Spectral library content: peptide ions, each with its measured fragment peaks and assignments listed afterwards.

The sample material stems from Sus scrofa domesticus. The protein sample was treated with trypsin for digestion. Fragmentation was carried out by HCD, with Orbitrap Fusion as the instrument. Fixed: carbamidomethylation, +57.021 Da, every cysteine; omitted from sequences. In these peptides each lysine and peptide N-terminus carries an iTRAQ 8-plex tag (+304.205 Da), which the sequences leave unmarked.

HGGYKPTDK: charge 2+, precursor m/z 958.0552
139.087 (20.1)
141.094 (57.9)
143.102 (37.2)
145.099 (15.2)
145.109 (16.5)
147.110 (59.5)
149.117 (19.3)
159.104 (21.6)
173.469 (16.5)
201.180 (55.9)
203.184 (98.9)
205.191 (36.1)
219.192 (40.1)
221.194 (54.5)
223.201 (25.5)
305.207 (50.3)
414.271 (43.7) (a1)
433.342 (17.8)
442.267 (76.1) (b1)
451.313 (100.0) (y1)
499.291 (23.4) (b2)
556.313 (16.9) (b3)
691.377 (19.2) (a4)
710.415 (20.4)
719.373 (25.0) (b4)
732.901 (22.6) (b8++)
764.439 (73.6) (y4)
811.631 (23.4)
847.470 (43.3)
915.661 (58.5)
928.489 (20.7)
1023.530 (13.9)
1151.667 (39.8) (b5)
1160.589 (29.1)
1306.692 (14.9)
1390.698 (20.9)
1392.719 (15.2)
1464.791 (31.9) (b8)
1473.841 (22.9) (y8)
1610.894 (66.5)
Estimated confidence: 99%